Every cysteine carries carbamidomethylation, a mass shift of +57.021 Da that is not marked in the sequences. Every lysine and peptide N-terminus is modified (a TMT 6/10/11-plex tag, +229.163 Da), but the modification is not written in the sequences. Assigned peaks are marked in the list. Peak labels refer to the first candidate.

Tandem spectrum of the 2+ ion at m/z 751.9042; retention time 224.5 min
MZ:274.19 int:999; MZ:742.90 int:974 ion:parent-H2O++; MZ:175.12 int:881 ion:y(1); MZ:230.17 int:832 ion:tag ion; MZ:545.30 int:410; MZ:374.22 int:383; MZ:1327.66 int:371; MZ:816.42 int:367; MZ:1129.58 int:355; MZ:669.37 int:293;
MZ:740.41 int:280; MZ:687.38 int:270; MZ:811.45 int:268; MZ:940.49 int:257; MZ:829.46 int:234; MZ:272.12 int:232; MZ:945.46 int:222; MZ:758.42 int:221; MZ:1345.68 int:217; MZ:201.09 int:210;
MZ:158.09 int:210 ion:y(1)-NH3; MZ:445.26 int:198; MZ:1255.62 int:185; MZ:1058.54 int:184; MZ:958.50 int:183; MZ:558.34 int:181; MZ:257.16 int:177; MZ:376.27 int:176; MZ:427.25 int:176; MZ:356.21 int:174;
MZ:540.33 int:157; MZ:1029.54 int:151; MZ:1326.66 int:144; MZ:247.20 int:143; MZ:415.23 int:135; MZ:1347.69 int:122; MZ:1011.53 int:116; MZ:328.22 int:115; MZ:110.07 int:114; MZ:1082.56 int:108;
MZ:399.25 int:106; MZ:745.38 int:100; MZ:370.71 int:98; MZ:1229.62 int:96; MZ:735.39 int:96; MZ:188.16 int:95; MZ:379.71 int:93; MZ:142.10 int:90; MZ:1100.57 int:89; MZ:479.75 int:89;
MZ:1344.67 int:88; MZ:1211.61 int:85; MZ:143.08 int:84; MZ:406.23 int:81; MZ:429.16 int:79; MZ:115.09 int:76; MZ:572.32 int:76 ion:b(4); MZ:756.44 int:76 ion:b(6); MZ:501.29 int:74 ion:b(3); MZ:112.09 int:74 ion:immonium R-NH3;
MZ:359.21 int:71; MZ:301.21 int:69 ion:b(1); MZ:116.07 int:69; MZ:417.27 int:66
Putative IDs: {"AAEALAAEETAAR": "75%"}

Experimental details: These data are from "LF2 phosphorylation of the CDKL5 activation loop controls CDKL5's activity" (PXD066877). Sample: Chlamydomonas reinhardtii. Conditions of this sample: method: TMT 6-plex, Q Exactive Plus. The digesting enzyme was trypsin. Fragmentation | HCD.